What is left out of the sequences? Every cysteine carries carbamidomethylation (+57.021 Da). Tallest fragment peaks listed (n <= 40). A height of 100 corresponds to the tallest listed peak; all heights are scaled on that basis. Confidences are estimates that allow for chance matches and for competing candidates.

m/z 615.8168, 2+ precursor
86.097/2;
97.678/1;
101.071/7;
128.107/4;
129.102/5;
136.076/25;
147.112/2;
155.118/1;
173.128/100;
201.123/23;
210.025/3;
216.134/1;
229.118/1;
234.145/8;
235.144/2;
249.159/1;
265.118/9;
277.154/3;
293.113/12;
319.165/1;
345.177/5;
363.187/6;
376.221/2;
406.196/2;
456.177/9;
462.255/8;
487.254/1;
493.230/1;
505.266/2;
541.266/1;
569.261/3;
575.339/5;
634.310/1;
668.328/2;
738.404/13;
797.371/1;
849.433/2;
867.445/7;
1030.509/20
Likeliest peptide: TVYEYLVESK
Confidence: almost certain, 99%
Molecular formula: C57H87N11O19 | Intensity explained: 91% | Protein match: Uncharacterized protein (LtaPh_1507700, A0A640KDV4) | Location: 334-343 | Species: Leishmania tarentolae | Measured neutral mass: 1229.619 Da | Stretches of unproven order: T1-V2
Labelled peaks: 173.128 a2, 136.076 Imm-Y, 201.123 b2, 1030.509 y8, 738.404 y6, 293.113 internal YE, 456.177 internal YEY, 265.118 internal YE-CO, 462.255 y4, 234.145 y2, 867.445 y7, 363.187 y3, 575.339 y5, 345.177 y3-H2O, 129.102 y1-H2O, 569.261 internal YEYL, 277.154 internal YL, 505.266 internal EYLV, 406.196 internal EYL, 147.112 y1, 849.433 y7-H2O, 86.097 Imm-L/I, 376.221 internal YLV, 249.159 internal YL-CO, 216.134 y2-H2O, 229.118 internal VE, 493.230 b4

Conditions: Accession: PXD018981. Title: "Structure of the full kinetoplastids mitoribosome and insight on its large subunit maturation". Species in the dataset: Leishmania tarentolae and Trypanosoma cruzi cruzi. Digestion of the proteins employed trypsin. The fragmentation method was HCD, and the measurements were made on Q Exactive.